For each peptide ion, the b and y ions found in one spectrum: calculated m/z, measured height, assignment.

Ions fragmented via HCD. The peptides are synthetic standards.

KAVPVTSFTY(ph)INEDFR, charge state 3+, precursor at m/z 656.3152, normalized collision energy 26
mass=175.119, height=10 (y1)
mass=200.139, height=2 (b2)
mass=299.208, height=38 (b3)
mass=322.187, height=39 (y2)
mass=340.654, height=2 (y5 2+)
mass=396.261, height=2 (b4)
mass=397.196, height=9 (y6 2+)
mass=437.214, height=21 (y3)
mass=466.266, height=7 (b9 2+)
mass=495.329, height=19 (b5)
mass=566.257, height=29 (y4)
mass=569.234, height=47 (y8 2+)
mass=587.781, height=12 (b10 2+)
mass=596.377, height=19 (b6)
mass=642.768, height=24 (y9 2+)
mass=680.300, height=100 (y5)
mass=683.409, height=34 (b7)
mass=686.284, height=6 (y10 2+)
mass=736.808, height=3 (y11 2+)
mass=765.866, height=3 (b13 2+)
mass=793.384, height=52 (y6)
mass=830.477, height=43 (b8)
mass=834.869, height=24 (y13 2+)
mass=931.525, height=20 (b9)
mass=1036.414, height=38 (y7)
mass=1137.461, height=35 (y8)
mass=1174.554, height=30 (b10)
mass=1284.530, height=6 (y9)
mass=1287.638, height=3 (b11)
mass=1371.562, height=2 (y10)

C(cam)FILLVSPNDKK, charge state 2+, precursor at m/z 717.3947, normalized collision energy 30
mass=147.113, height=10 (y1)
mass=275.208, height=14 (y2)
mass=308.106, height=98 (b2)
mass=390.235, height=2 (y3)
mass=421.190, height=100 (b3)
mass=507.303, height=2 (y9 2+)
mass=534.274, height=37 (b4)
mass=563.845, height=8 (y10 2+)
mass=601.330, height=36 (y5)
mass=637.379, height=2 (y11 2+)
mass=647.359, height=15 (b5)
mass=688.362, height=67 (y6)
mass=746.427, height=7 (b6)
mass=787.431, height=75 (y7)
mass=833.459, height=2 (b7)
mass=900.515, height=76 (y8)
mass=1013.599, height=84 (y9)
mass=1126.683, height=39 (y10)

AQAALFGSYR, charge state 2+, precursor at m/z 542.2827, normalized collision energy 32
mass=175.119, height=4 (y1)
mass=200.103, height=49 (b2)
mass=271.140, height=28 (b3)
mass=338.182, height=2 (y2)
mass=342.177, height=7 (b4)
mass=425.214, height=2 (y3)
mass=455.261, height=3 (b5)
mass=482.236, height=24 (y4)
mass=629.304, height=48 (y5)
mass=742.388, height=34 (y6)
mass=813.425, height=41 (y7)
mass=884.462, height=100 (y8)

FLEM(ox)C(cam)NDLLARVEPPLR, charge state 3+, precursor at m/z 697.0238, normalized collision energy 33
mass=175.119, height=43 (y1)
mass=261.160, height=46 (b2)
mass=288.203, height=4 (y2)
mass=390.202, height=13 (b3)
mass=433.764, height=4 (y7 2+)
mass=469.283, height=22 (y8 2+)
mass=482.309, height=89 (y4)
mass=525.825, height=20 (y9 2+)
mass=582.367, height=57 (y10 2+)
mass=611.351, height=4 (y5)
mass=639.880, height=30 (y11 2+)
mass=696.902, height=92 (y12 2+)
mass=776.917, height=100 (y13 2+)
mass=850.435, height=68 (y14 2+)
mass=914.956, height=74 (y15 2+)
mass=971.498, height=7 (y16 2+)